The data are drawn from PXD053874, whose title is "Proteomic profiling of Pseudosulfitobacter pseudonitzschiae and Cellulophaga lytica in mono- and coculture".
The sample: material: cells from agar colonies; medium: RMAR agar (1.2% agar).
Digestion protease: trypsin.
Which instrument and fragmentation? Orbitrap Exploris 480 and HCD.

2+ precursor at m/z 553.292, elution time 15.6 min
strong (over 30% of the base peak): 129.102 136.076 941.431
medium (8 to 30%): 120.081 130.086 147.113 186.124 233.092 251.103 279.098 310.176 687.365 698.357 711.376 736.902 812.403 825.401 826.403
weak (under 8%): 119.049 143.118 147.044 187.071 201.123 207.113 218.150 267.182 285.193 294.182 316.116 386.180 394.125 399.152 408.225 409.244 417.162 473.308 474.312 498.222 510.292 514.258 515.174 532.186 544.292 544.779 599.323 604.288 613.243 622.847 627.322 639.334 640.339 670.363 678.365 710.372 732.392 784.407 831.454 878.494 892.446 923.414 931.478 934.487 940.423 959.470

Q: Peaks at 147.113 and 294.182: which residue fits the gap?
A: The gap amounts to 147.069; the matching residue is phenylalanine (F) at residue mass 147.068.

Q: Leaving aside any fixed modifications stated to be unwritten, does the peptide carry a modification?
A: No, there is none to report.

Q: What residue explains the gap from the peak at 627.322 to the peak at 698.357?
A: A residue mass of 71.037, that of alanine (A), matches the observed gap of 71.035.

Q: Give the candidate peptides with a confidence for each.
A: GRGDQLANFK
Est. probability: 99%
Close rivals: none

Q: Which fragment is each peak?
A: 129.102 y1-H2O, 812.403 b8, 147.113 y1, 698.357 b7, 120.081 immonium F, 130.086 y1-NH3, 294.182 y2, 627.322 b6, 931.478 a9, 544.779 p-NH3^2, 959.470 b9, 386.180 b4, 670.363 a7, 408.225 y3, 599.323 a6, 544.292 p-H2O^2, 892.446 y8, 784.407 a8

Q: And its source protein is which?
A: Gliding motility-associated lipoprotein GldJ (Celly_2068, F0REB5, Cellulophaga lytica), residues 299 to 308.

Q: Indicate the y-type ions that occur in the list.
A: y1, y2, y3 and y8.

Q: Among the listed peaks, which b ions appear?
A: b4, b6, b7, b8 and b9.

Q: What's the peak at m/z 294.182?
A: At m/z 294.182 the ion is y2, which denotes the last 2 residues (FK), charge 1+.